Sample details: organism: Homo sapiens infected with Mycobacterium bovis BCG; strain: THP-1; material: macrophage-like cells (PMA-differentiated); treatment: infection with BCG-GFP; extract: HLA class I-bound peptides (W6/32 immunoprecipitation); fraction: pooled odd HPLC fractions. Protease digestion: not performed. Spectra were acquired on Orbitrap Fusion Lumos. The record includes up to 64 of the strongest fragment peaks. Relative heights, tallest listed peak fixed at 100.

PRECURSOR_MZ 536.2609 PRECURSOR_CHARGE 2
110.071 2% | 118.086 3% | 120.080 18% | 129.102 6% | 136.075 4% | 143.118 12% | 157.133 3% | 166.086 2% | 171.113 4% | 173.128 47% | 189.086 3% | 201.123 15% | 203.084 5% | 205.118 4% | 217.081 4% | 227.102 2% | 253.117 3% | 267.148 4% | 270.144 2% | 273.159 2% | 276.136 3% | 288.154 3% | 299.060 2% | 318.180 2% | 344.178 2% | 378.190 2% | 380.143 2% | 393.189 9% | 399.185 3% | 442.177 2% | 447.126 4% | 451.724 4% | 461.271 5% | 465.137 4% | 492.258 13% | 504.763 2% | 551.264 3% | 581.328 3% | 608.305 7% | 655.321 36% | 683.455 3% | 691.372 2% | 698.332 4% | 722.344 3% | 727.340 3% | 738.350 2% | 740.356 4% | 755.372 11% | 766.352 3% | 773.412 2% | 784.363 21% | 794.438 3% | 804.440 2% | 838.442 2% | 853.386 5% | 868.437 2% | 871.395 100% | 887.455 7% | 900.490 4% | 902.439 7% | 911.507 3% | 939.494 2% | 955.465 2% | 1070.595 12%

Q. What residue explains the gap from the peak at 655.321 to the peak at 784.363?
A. Here the gap is 129.042, a match for glutamate (E) with its residue mass of 129.043.

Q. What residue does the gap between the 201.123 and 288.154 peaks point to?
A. A gap of 87.031 fits serine (S), residue mass 87.032.

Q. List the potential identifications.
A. SLSEYVSRM (almost certain, 99%)

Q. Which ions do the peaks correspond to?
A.
- immonium Y, 136.075
- a2, 173.128
- int(SE-28), 189.086
- b2, 201.123
- int(SE), 217.081
- b3-18, 270.144
- b3, 288.154
- int(SEY), 380.143
- y3, 393.189
- b4-18, 399.185
- y4, 492.258
- y5, 655.321
- b7, 766.352
- y6, 784.363
- y7-18, 853.386
- y7, 871.395

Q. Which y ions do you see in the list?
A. y3, y4, y5, y6 and y7.

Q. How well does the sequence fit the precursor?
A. The mass error is +0.6 ppm, as the calculated m/z is 536.2606.

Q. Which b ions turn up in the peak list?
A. b2, b3 and b7.